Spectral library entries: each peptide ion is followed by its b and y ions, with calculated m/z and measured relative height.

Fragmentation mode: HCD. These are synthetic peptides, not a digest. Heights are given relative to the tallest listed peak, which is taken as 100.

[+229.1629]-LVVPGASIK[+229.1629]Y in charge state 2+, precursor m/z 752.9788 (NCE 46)
343.25	100	b1
442.32	78	b2
539.34	20	y2
541.39	19	b3
652.42	5	y3
695.47	3	b5
739.46	8	y4
766.50	2	b6
810.49	3	y5
853.53	3	b7
867.51	6	y6
964.57	20	y7
1063.63	2	y8

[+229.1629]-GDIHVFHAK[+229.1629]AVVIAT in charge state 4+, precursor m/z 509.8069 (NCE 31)
120.07	18	y1
191.10	8	y2
326.68	8	b4(2+)
376.22	5	b5(2+)
402.22	9	b2
449.75	2	b6(2+)
462.29	2	y11(3+)
488.62	7	b9(3+)
512.30	31	b10(3+)
515.30	3	b3
518.28	5	b7(2+)
545.32	61	b11(3+)
553.80	4	b8(2+)
578.35	100	b12(3+)
616.04	32	b13(3+)
639.72	8	b14(3+)
652.36	3	b4
751.43	3	b5
867.02	2	b12(2+)
898.50	2	b6

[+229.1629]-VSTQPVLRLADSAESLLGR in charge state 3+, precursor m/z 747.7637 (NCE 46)
173.12	2	y3(2+)
175.12	74	y1
232.14	19	y2
329.24	42	b1
345.22	9	y3
416.27	37	b2
458.31	6	y4
517.32	44	b3
545.34	31	y5
555.85	4	b8(2+)
645.38	100	b4
705.42	30	b11(2+)
742.43	4	b5
745.42	8	y7
748.94	9	b12(2+)
784.45	7	b13(2+)
832.45	45	y8
841.50	16	b6
848.98	4	b14(2+)
947.48	8	y9
954.58	4	b7
1018.52	15	y10
1131.60	12	y11
1409.83	2	b11

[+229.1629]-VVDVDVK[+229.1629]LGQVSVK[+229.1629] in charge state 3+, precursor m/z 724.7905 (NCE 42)
329.24	92	b1
376.28	85	y1
428.31	32	b2
475.34	27	y2
543.33	100	b3
562.38	56	y3
607.38	40	b7(2+)
642.40	15	b4
658.94	16	y8(2+)
661.44	27	y4
663.92	14	b8(2+)
692.43	15	b9(2+)
708.47	54	y9(2+)
756.46	30	b10(2+)
757.43	87	b5
765.98	9	y10(2+)
789.50	10	y5
806.00	12	b11(2+)
815.52	19	y11(2+)
846.52	42	y6
849.51	11	b12(2+)
856.50	17	b6
873.03	9	y12(2+)
899.05	5	b13(2+)
922.57	13	y13(2+)
959.61	26	y7
1316.87	2	y8

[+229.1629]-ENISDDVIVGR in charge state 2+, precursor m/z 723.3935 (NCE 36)
175.12	27	y1
232.14	7	y2
359.21	23	b1
444.29	6	y4
473.26	23	b2
543.36	65	y5
586.34	15	b3
658.39	41	y6
673.37	7	b4
773.42	5	y7
788.40	24	b5
860.45	19	y8
903.43	100	b6
973.53	10	y9
1002.49	52	b7
1087.57	28	y10
1115.58	21	b8
1214.65	5	b9

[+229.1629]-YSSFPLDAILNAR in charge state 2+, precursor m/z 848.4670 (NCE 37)
175.12	22	y1
246.16	7	y2
360.20	5	y3
393.23	31	b1
473.28	5	y4
480.27	20	b2
567.30	31	b3
586.37	4	y5
657.40	100	y6
714.37	53	b4
772.43	6	y7
811.42	2	b5
885.52	3	y8
924.50	6	b6
982.57	44	y9
1039.53	37	b7
1110.57	24	b8
1129.64	11	y10
1216.67	12	y11
1223.65	10	b9
1303.70	25	y12
1336.73	3	b10
1450.78	2	b11

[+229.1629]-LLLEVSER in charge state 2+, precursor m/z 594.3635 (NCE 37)
175.12	81	y1
304.16	6	y2
343.25	50	b1
391.19	7	y3
456.34	46	b2
490.26	43	y4
569.42	38	b3
619.30	13	y5
698.46	100	b4
732.39	25	y6
797.53	31	b5
845.47	53	y7
884.57	21	b6
1013.61	18	b7

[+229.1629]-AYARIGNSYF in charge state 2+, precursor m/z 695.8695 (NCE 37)
166.09	64	y1
301.21	100	b1
329.15	52	y2
416.18	6	y3
431.26	15	b6(2+)
464.27	88	b2
488.28	45	b7(2+)
531.80	82	b8(2+)
535.31	88	b3
613.33	52	b9(2+)
691.41	18	b4
700.33	9	y6
856.43	18	y7
861.51	15	b6
927.47	52	y8
975.56	18	b7
1062.59	18	b8
1090.53	97	y9

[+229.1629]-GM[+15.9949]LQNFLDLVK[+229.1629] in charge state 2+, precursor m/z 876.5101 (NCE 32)
287.19	9	b1
376.28	85	y1
434.23	13	b2
475.34	26	y2
547.31	11	b3
588.43	100	y3
675.37	13	b4
703.46	26	y4
789.41	10	b5
816.54	21	y5
936.48	11	b6
963.61	17	y6
1049.57	8	b7
1077.65	20	y7
1164.59	36	b8
1205.71	12	y8
1277.68	11	b9
1318.79	10	y9
1376.74	14	b10
1465.83	1	y10